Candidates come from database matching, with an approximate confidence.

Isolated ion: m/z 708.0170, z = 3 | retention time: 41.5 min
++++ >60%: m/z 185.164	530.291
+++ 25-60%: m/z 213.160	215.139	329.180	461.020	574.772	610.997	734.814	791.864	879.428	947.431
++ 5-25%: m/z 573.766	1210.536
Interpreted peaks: {"185.164": "a2", "530.291": "y5", "879.428": "y8", "734.814": "y13^2+", "213.160": "b2", "215.139": "int(TL)", "329.180": "int(LNT)", "1210.536": "y11"}
Ranked matches:
#1 VLNTLLEETDDPDHPNTAK (very likely)
PTMs: none
Calculated mass: 2121.0226 Da
Intensity explained: 67%
Bonds covered: 5 of 18
Species: Saccharomyces cerevisiae
Residues whose order the peaks leave open: V1-L2, N3-L6, T9-D11, P12-H14, P15-K19

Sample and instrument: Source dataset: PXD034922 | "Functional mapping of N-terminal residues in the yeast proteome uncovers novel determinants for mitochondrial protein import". The sample under study is from Saccharomyces cerevisiae. Recorded for this sample: strain: BY4741; material: cells; genotype: NAT3-protein A tagged; treatment: bait Nat3p (NatB); extract: IgG affinity purification of translating ribosomes (sel-TRAP). The proteins underwent trypsin digestion. The peptide ions were fragmented by HCD; the mass spectrometer was Q Exactive.